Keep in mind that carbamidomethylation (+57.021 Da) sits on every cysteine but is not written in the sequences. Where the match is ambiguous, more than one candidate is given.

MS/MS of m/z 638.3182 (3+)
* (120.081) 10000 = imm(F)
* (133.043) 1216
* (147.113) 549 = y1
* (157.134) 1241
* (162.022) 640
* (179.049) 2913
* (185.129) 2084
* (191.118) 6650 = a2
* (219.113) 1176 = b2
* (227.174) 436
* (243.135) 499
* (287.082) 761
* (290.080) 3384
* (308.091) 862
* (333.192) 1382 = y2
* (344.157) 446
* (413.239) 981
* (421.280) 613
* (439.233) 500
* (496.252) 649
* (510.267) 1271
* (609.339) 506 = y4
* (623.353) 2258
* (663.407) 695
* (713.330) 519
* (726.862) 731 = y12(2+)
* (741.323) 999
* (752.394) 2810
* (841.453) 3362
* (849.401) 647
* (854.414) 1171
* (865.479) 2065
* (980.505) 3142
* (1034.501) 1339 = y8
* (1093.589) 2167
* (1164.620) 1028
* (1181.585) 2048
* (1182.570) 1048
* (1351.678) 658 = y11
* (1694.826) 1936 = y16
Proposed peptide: AFGGGATGIFSNSHYIWK, probability 90%
PTMs: none; Calculated mass: 1911.9268 Da; Bonds covered: 7 of 17

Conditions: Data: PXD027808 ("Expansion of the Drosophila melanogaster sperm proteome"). The biological source of the sample is Drosophila melanogaster. Sample conditions: strain: w1118; material: sperm from seminal vesicles; time: 7 days old; medium: cornmeal medium. Enzymatic digestion was performed using trypsin. The instrument in this experiment was Q Exactive.